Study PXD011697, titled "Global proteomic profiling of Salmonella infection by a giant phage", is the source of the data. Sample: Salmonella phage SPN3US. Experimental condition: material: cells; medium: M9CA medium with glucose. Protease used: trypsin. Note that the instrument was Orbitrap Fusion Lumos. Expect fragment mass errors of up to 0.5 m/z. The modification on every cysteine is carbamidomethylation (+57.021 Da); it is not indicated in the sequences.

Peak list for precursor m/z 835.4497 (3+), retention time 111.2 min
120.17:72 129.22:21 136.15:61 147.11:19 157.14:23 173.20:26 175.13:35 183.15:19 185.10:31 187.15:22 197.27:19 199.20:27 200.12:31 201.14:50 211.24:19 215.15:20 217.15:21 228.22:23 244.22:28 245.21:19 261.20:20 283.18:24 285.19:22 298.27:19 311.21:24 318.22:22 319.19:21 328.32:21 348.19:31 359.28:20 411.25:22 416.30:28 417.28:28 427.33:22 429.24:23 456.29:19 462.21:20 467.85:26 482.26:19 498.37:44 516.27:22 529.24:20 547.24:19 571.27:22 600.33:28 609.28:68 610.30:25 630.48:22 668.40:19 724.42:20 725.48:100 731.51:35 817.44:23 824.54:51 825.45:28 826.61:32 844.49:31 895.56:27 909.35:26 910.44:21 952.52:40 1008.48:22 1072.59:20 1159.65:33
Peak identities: 175.13 -> y1, 201.14 -> y3^2+, 498.37 -> y4, 668.40 -> y6, 725.48 -> y7, 824.54 -> y8, 952.52 -> y9, 318.22 -> b2, 411.25 -> b7^2+, 157.14 -> y1-H2O, 609.28 -> b5-H2O, 610.30 -> b5-H2O isotope, 825.45 -> y8 isotope
Candidate sequences:
* MWVLPHGVICEMVQVGGLPILR	probable
Mods: only the fixed ones
Molecular formula: C114H186N30O27S3
Calculated mass: 2503.3266 Da
Matched intensity: 29%
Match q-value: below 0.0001
Source protein: Uncharacterized protein (SPN3US_0263, G5DF06)
Location: 27-48
Taxon: Salmonella phage
Observed mass: 2503.327 Da
Stretches of unproven order: M1-W2, V3-G7, V8-V13, G17-L18